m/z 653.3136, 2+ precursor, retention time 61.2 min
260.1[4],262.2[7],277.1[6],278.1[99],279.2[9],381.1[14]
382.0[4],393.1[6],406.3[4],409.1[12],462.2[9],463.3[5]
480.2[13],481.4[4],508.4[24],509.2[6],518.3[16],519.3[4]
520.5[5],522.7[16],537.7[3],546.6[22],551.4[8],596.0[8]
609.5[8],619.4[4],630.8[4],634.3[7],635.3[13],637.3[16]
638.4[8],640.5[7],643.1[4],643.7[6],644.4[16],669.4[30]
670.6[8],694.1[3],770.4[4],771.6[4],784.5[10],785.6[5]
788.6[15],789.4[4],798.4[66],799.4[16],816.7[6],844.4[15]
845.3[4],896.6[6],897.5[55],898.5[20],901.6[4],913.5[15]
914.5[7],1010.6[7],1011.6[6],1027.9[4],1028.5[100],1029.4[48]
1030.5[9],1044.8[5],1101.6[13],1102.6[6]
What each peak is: 278.1 is y2 +PR(+6.02); 393.1 is y3 +D; 669.4 is y5 +FE; 798.4 is y6 +E; 897.5 is y7 +V; 522.7 is y8^2 +F; 1101.6 is y9 +G; 551.4 is y9^2; 262.2 is b3 +GFG; 409.1 is b4 +F; 508.4 is b5 +V; 637.3 is b6 +E; 784.5 is b7 +F; 913.5 is b8 +E; 1028.5 is b9 +D; 260.1 is y2-18; 619.4 is b6-18; 381.1 is a4; 644.4 is parent-18^2; 509.2 is b5 13C; 638.4 is b6 13C; 670.6 is y5 13C; 785.6 is b7 13C; 799.4 is y6 13C; 898.5 is y7 13C; 914.5 is b8 13C; 1029.4 is b9 13C; 1102.6 is y9 13C
Best hit: GFGFVEFEDPR(+6.02)
Estimated probability: 99%
Modified residues: a heavy SILAC label on R11; Elemental formula: C55[13C]6H82N14O18; Theoretical neutral mass: 1304.6133 Da; Error: -0.5 ppm; Protein's organism: Homo sapiens; Residues the ladder does not order: G1-F2, P10-R11

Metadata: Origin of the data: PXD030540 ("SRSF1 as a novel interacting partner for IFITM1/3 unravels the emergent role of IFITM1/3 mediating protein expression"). Species of origin: Homo sapiens. Digested with trypsin. Setup: LTQ Orbitrap Elite, CID. MS2 resolution: low (0.5 m/z tolerance).